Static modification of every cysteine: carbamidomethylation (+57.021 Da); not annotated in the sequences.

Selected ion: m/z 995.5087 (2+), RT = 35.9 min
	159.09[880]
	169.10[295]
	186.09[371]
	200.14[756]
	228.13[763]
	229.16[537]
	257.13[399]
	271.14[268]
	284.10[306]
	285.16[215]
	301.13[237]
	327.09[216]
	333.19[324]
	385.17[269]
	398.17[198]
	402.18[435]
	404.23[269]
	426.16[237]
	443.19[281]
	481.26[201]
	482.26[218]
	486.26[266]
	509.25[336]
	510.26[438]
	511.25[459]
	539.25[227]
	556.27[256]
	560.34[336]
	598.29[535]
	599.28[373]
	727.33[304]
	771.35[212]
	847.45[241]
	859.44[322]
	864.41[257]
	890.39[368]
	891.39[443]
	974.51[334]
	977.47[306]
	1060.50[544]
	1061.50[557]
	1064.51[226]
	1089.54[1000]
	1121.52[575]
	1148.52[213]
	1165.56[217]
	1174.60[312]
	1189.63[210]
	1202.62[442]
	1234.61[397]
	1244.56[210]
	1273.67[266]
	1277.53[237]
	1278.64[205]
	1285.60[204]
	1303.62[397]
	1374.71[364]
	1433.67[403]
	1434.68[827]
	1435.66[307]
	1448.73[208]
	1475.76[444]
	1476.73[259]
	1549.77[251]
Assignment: WNTLTTALN(+0.98)GIEDSLNVK
Probability correct: 99%
PTMs: deamidation on N9
Chemical formula: C87H140N22O31
Calculated mass: 1989.0055 Da
Precursor mass error: -1.3 ppm
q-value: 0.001
Measured neutral mass: 1989.003 Da
Interpreted peaks: y5 560.34, y9 974.51, y10 +N(+0.98) 1089.54, y11 +L 1202.62, y12 +A 1273.67, y13 +T 1374.71, y14 +T 1475.76, b2 +WN 301.13, b3 +T 402.18, y2-NH3 229.16, b2-NH3 284.10, b5-H2O 598.29, b5-NH3 599.28, immonium W 159.09

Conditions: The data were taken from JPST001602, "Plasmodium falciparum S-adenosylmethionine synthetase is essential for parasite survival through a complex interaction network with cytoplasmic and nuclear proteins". Sample conditions: organism: Plasmodium falciparum; strain: NF54; extract: streptavidin pull-down of biotinylated proteins; method: nanoLC-MS/MS Orbitrap Exploris 480 DDA positive mode. Enzyme used for proteolysis: trypsin. Fragmented by HCD.